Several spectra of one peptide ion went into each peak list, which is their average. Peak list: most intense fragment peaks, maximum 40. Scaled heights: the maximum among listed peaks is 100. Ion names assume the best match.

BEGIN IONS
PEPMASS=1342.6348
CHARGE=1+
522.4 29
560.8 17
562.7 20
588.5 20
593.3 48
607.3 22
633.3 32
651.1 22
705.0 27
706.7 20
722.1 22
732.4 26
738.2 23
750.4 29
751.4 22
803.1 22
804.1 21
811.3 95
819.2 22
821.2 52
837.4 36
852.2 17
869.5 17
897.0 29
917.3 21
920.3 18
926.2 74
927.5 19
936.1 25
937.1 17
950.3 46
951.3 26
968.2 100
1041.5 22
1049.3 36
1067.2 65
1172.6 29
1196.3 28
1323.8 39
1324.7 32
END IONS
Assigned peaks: y_5 = 593.3, y_7 +FA = 811.3, y_8 +D = 926.2, y_9 +D = 1041.5, y_10 +M = 1172.6, b_8 = 821.2, b_9 +F = 968.2, b_10 +V = 1067.2, b_11 +E = 1196.3, b_8-H2O = 803.1, b_9-H2O = 950.3, b_10-H2O = 1049.3, a_6 = 651.1, a_7 = 722.1, b_9-H2O isotope = 951.3
Putative IDs: {"AVMDDFAAFVEK": "very strong, 99%"}
PTMs: none; Molecular formula: C61H91N13O19S; Backbone bonds with an ion: 9 of 11; Species: Homo sapiens

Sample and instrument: The specimen is from Homo sapiens. Fragmentation type: CID. Fragment masses are of low resolution, good to about 0.5 m/z.